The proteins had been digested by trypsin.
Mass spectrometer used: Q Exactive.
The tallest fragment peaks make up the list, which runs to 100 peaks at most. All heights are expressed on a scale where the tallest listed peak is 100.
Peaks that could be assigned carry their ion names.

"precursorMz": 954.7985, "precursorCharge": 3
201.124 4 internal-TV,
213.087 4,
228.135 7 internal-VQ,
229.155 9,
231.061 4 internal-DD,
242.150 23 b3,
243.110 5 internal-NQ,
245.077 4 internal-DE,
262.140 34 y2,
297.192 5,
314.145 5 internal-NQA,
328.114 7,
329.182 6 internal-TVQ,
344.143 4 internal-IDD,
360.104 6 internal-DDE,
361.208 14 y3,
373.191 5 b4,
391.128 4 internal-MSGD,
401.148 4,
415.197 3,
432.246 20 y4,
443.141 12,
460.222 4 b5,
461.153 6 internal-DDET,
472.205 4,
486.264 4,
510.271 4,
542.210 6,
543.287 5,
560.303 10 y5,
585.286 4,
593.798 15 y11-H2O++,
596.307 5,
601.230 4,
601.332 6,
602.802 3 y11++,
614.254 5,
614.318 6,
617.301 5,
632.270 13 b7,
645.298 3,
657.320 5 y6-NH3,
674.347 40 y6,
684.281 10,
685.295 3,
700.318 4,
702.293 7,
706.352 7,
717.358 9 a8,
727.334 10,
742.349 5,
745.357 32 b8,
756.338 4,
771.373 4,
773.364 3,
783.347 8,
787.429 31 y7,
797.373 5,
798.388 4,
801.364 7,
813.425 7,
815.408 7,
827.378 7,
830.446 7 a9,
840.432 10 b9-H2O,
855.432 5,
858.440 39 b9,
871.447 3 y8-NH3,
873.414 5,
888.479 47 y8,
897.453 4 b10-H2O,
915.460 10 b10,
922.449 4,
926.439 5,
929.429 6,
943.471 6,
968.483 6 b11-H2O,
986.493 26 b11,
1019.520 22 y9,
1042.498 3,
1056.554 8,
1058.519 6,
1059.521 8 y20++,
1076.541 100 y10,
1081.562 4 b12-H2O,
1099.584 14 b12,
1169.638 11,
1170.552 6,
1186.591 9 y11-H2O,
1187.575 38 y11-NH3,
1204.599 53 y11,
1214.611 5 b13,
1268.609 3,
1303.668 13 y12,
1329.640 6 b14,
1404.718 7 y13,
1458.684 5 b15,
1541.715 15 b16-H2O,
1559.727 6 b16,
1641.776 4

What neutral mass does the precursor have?
Neutral mass: 2861.374 Da; formula: (m/z − 1.00728) × 3.

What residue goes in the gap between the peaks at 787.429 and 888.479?
Peak-to-peak difference 101.050; matches threonine (T), residue mass 101.048.

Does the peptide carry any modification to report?
Nope.

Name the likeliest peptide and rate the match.
AGIMSGDLIGAIDDETVQGMTLNQAVDK
Est. probability: 99%
Lower-ranked matches: nothing close

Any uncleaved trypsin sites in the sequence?
No, none.

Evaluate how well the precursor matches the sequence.
Since the calculated m/z is 954.8002, the error works out to -1.7 ppm.

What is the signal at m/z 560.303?
For m/z 560.303, the assignment is y5: the last 5 residues (QAVDK), charge 1+.